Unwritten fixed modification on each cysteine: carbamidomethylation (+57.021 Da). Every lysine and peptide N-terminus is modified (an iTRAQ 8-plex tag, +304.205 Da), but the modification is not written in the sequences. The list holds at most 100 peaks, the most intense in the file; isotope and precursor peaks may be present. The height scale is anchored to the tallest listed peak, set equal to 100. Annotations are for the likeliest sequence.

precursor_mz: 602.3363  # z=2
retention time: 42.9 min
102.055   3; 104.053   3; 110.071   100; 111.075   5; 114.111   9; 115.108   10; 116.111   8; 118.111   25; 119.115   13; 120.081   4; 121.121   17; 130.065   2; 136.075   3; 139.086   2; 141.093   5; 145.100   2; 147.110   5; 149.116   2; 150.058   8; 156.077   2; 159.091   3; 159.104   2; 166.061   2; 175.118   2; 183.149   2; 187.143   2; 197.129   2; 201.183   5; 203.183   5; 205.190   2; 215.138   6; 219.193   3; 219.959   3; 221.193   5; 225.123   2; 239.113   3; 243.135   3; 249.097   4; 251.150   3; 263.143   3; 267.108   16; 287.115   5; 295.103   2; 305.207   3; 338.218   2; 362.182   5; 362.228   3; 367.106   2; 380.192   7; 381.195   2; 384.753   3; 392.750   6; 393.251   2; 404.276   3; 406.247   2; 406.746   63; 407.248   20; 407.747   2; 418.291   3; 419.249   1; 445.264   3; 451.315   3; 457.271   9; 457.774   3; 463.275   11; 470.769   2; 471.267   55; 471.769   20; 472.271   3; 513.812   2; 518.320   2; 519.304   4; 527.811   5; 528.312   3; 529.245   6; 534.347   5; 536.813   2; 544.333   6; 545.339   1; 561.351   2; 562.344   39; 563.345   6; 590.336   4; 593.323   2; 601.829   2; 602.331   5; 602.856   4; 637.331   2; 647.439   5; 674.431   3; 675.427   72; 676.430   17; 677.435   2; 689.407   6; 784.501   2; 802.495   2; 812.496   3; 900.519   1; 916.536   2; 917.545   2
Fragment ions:
* 150.058 = y1 +M
* 263.143 = y2 +L
* 529.245 = y4 +HE
* 362.228 = b1 +G
* 463.275 = b2 +T
* 562.344 = b3 +V
* 675.427 = b4 +I
* 812.496 = b5 +H
* 406.746 = b5++
* 471.267 = b6++ +E
* 527.811 = b7++ +L
* 445.264 = b2-H2O
* 544.333 = b3-H2O
* 534.347 = a3
* 647.439 = a4
* 593.323 = precursor-H2O++
* 602.331 = precursor++
* 215.138 = int EL-CO
* 225.123 = int EL-H2O
* 239.113 = int HE-CO
* 243.135 = int EL
* 249.097 = int HE-H2O
* 251.150 = int IH
* 267.108 = int HE
* 362.182 = int IHE-H2O
* 380.192 = int IHE
* 102.055 = imm(E)
* 104.053 = imm(M)
* 110.071 = imm(H)
* 114.111 = reporter ion
* 115.108 = reporter ion
* 116.111 = reporter ion
* 118.111 = reporter ion
* 119.115 = reporter ion
* 121.121 = reporter ion
* 111.075 = imm(H) isotope
* 381.195 = int IHE isotope
* 407.248 = b5++ isotope
* 407.747 = b5++ 2nd isotope
* 471.769 = b6++ isotope
* 472.271 = b6++ 2nd isotope
* 528.312 = b7++ isotope
* 545.339 = b3-H2O isotope
* 563.345 = b3 isotope
* 676.430 = b4 isotope
* 677.435 = b4 2nd isotope
Best candidate: GTVIHELM
Confidence in the match: high
Lower-ranked matches: nothing close
Modified residues: only the fixed ones; Monoisotopic mass: 1202.6636 Da; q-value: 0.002; Neutral mass: 1202.658 Da; Termini: one end was not made by the enzyme; Residues the ladder does not order: none

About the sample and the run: Sample organism: Penaeus vannamei. Sample conditions: material: hepatopancreas; treatment: white spot syndrome virus infection; time: 12 h post infection. Enzyme: trypsin. Acquisition was done on Q Exactive HF.